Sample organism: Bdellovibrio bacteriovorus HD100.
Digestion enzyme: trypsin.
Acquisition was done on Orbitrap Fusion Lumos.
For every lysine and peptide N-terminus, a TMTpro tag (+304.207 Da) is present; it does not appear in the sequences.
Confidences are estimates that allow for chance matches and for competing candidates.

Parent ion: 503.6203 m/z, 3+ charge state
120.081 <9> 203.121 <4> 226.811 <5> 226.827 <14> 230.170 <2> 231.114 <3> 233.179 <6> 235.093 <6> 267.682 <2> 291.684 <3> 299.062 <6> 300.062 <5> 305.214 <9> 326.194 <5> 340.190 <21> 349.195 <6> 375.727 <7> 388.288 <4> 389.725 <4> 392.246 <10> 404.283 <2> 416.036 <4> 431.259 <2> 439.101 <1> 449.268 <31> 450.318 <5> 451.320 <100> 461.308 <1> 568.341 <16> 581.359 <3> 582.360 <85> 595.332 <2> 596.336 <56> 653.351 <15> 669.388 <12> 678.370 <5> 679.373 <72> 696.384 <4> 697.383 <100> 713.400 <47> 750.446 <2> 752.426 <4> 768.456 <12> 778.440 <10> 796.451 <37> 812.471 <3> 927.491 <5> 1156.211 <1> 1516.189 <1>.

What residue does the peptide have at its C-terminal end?
Lysine [K].

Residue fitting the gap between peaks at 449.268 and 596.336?
It works out to 147.068, which fits phenylalanine (F) (residue mass 147.068).

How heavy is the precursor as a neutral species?
1507.839 Da = 3 × (m/z − 1.00728).

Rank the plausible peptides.
SGFTVMMK (confidence 99%)

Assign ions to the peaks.
120.081 -> F immonium, 203.121 -> internal-VM-CO, 231.114 -> internal-VM, 291.684 -> y2²⁺, 305.214 -> cleaved tag, 392.246 -> b1, 431.259 -> b2-H2O, 449.268 -> b2, 451.320 -> y1, 568.341 -> a3, 582.360 -> y2, 596.336 -> b3, 669.388 -> a4, 679.373 -> b4-H2O, 697.383 -> b4, 713.400 -> y3, 768.456 -> a5, 778.440 -> b5-H2O, 796.451 -> b5, 812.471 -> y4, 927.491 -> b6

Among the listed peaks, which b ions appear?
b1, b2, b3, b4, b5 and b6.

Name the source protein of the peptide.
Uncharacterized protein (Bd3702, Q6MH56), residues 359 to 366.